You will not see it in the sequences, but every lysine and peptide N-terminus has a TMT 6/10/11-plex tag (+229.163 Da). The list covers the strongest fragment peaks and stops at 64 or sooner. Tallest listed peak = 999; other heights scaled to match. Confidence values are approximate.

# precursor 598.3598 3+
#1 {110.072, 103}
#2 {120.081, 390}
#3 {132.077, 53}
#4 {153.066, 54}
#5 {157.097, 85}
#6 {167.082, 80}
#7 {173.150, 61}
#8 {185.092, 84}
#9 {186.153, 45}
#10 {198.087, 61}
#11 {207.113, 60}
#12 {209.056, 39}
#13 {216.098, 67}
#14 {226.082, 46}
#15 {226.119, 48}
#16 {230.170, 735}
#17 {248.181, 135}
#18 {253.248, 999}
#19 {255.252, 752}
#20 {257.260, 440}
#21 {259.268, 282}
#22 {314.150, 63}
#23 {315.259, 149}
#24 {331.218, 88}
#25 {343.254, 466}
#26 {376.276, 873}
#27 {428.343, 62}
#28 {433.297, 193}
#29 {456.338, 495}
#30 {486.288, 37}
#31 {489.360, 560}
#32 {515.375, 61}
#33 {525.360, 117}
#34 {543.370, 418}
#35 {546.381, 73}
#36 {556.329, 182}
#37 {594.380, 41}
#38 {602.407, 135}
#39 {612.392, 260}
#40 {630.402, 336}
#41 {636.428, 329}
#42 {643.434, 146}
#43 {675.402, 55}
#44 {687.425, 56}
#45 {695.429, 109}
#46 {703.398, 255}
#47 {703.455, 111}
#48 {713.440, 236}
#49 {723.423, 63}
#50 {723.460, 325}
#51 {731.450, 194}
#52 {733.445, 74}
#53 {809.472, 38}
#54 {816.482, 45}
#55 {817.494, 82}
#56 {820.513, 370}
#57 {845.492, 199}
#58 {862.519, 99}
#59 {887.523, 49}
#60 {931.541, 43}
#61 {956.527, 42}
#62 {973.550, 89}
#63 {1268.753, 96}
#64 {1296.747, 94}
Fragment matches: 120.081 (immonium F); 157.097 (int PS-CO); 167.082 (int PS-H2O); 185.092 (int PS); 198.087 (int TN-H2O); 216.098 (int TN); 226.119 (int QP); 230.170 (tag ion); 315.259 (a1); 343.254 (b1); 376.276 (y1); 428.343 (a2); 456.338 (b2); 489.360 (y2); 515.375 (a3); 525.360 (b3-H2O); 543.370 (b3); 602.407 (a4); 612.392 (b4-H2O); 630.402 (b4); 636.428 (y3); 703.455 (a5); 713.440 (b5-H2O); 723.460 (y4); 731.450 (b5); 817.494 (a6); 820.513 (y5); 845.492 (b6); 931.541 (y6-NH3); 956.527 (b7-NH3); 973.550 (b7)
Ranking:
- LLSSTNQPSFLK (99%)
Modified residues: only the fixed ones
Calculated mass: 1792.0500 Da
Cleavages seen: 11 of 11
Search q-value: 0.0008
Order not shown by the fragments: none

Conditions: The sample was taken from Lathyrus oleraceus subsp. oleraceus. Conditions of this sample: material: seed protein isolate. The enzyme used for digestion was trypsin. Spectra from Q Exactive.